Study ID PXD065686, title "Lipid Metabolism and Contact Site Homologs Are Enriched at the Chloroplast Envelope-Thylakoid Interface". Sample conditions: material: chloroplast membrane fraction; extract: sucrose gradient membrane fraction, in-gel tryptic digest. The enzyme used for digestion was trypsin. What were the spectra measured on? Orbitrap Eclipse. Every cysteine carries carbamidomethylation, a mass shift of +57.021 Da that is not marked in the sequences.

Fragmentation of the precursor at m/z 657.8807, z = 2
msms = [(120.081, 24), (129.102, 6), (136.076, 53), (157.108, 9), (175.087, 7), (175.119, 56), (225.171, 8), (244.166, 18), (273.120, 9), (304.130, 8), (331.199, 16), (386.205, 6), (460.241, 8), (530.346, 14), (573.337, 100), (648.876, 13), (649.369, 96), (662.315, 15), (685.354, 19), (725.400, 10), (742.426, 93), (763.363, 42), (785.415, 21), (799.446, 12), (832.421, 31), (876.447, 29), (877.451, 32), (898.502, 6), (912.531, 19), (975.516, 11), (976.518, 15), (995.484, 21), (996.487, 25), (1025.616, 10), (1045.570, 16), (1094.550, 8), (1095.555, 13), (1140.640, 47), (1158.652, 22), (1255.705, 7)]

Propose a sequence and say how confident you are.
RIFLPDGLLDR
Estimated confidence: 0.99
Runners-up: -

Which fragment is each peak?
120.081 immonium F | 157.108 y1-18 | 175.119 y1 | 273.120 y2-17 | 386.205 y3-17 | 530.346 b4 | 573.337 y5 | 648.876 precursor-18(2+) | 649.369 precursor-17(2+) | 725.400 b6-17 | 742.426 b6 | 785.415 y7 | 799.446 b7 | 898.502 y8 | 912.531 b8 | 1025.616 b9 | 1045.570 y9 | 1140.640 b10 | 1158.652 y10

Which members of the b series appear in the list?
b4, b6, b7, b8, b9 and b10.

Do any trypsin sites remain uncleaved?
Missed cleavage count: 1; located after R1.